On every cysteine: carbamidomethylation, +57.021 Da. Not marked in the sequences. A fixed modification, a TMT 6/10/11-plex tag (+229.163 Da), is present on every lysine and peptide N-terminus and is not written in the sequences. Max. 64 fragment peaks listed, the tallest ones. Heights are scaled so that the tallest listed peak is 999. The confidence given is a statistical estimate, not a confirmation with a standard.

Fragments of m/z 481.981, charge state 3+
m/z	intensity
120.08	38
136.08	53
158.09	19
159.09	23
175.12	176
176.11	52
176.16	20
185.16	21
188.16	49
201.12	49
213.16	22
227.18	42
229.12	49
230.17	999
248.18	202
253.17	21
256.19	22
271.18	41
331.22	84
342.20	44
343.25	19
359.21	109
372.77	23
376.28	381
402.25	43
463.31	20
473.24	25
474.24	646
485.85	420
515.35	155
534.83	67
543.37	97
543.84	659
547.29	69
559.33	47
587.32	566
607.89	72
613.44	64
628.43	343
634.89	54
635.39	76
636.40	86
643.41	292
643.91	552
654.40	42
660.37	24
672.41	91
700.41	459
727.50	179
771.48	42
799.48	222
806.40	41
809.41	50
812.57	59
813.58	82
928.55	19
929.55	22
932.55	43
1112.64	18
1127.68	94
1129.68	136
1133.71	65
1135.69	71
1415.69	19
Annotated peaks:
y1 +K 376.28
y4++ +VLR 372.77
y6++ +LL 485.85
y7++ +D 543.37
b1 +E 359.21
b2 +D 474.24
b3 +L 587.32
b4 +L 700.41
b5 +V 799.48
b7++ +LR 534.83
y2-NH3 515.35
y3-NH3 628.43
y4-NH3 727.50
a1 331.22
a3 559.33
a4 672.41
a5 771.48
internal LV-CO 185.16
internal DL-CO 201.12
internal LV 213.16
internal LL 227.18
internal DL 229.12
internal DLL 342.20
whole tag 230.17
Best hit: EDLLVLRK (99%)
Intensity explained: 59%
Backbone bonds with an ion: 6 of 7
From protein: Cohesin subunit SA-1 (STAG1, Q8WVM7)
Taxon: Homo sapiens

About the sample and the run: Species of origin: Homo sapiens. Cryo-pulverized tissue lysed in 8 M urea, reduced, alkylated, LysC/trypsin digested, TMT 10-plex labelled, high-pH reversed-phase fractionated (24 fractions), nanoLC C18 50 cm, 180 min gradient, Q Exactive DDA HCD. Proteolysis: trypsin. Fragmentation: HCD; instrument: Q Exactive.